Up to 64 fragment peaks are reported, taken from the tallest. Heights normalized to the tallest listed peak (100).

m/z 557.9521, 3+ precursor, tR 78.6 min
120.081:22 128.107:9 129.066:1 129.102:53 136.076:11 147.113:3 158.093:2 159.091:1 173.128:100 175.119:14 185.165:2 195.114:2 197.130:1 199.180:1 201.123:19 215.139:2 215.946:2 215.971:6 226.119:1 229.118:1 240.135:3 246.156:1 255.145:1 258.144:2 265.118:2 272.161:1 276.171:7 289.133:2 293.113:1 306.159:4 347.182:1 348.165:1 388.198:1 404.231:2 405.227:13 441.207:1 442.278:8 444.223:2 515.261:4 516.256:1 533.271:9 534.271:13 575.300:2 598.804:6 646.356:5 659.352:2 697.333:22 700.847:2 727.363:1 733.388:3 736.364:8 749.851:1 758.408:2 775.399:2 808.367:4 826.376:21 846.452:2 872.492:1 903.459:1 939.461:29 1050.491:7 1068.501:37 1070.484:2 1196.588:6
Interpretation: SIAGFKEIEYEVMR (confident, 99%)
PTMs: none; Calculated mass: 1670.8338 Da; Error: +0.4 ppm; Share of listed intensity explained: 74%; Observed mass: 1670.834 Da
Annotated peaks:
120.081,immonium F
129.066,int AG
136.076,immonium Y
158.093,y1-NH3
173.128,a2
175.119,y1
201.123,b2
229.118,int EV
240.135,int KE-H2O
258.144,int KE
265.118,int EY-CO
272.161,b3
276.171,int FK
289.133,y2-NH3
293.113,int EY
306.159,y2
388.198,y3-NH3
404.231,int AGFK
405.227,y3
516.256,y4-H2O
534.271,y4
598.804,y9^2+
697.333,y5
700.847,y11^2+
727.363,y12-H2O^2+
733.388,b7
736.364,y12^2+
808.367,y6-H2O
826.376,y6
939.461,y7
1050.491,y8-H2O
1068.501,y8
1196.588,y9

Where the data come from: The sample originates from Streptococcus mutans serotype C. Proteins were subjected to digestion with trypsin. Mass spectrometer used: Q Exactive HF.